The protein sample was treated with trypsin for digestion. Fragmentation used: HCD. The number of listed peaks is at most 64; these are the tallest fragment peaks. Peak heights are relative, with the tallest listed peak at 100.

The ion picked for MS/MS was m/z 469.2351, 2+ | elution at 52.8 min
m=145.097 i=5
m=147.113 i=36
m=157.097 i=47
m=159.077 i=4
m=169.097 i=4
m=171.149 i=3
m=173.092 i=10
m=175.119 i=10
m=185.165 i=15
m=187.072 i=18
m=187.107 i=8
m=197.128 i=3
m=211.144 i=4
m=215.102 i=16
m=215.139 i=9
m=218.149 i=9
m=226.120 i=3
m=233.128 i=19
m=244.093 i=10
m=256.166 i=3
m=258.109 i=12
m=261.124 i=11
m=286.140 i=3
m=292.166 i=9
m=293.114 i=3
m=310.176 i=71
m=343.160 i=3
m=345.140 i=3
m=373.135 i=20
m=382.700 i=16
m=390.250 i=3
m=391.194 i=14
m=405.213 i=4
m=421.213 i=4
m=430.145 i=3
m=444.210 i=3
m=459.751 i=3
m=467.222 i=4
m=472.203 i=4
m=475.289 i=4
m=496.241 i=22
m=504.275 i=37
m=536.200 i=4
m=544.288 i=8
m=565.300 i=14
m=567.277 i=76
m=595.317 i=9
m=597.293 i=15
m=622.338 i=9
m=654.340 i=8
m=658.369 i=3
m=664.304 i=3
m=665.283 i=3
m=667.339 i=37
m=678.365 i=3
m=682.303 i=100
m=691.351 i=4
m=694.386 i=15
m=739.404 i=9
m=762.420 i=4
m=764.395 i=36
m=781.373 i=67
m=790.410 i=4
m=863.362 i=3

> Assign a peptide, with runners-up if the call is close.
{"GVVDAGEYK": "near certain, 99%"}

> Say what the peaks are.
y1+ at 147.113; b2+ at 157.097; internal-DA-CO at 159.077; internal-DA at 187.072; internal-VD-CO at 187.107; internal-VD at 215.102; internal-DAG at 244.093; b3+ at 256.166; internal-AGE at 258.109; internal-VDA at 286.140; y2-H2O+ at 292.166; internal-EY at 293.114; y2+ at 310.176; internal-VDAG at 343.160; internal-DAGE at 373.135; y7++ at 391.194; y3-H2O+ at 421.213; y4+ at 496.241; y5+ at 567.277; y6-NH3+ at 665.283; y6+ at 682.303; y7+ at 781.373

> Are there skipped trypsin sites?
It has none.

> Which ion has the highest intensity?
m/z 682.303 is identified as y6+, representing the last 6 residues (DAGEYK), charge 1+.

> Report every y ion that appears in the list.
y1, y2, y4, y5, y6 and y7.

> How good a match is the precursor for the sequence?
The m/z calculates to 469.2349, so the error is +0.4 ppm.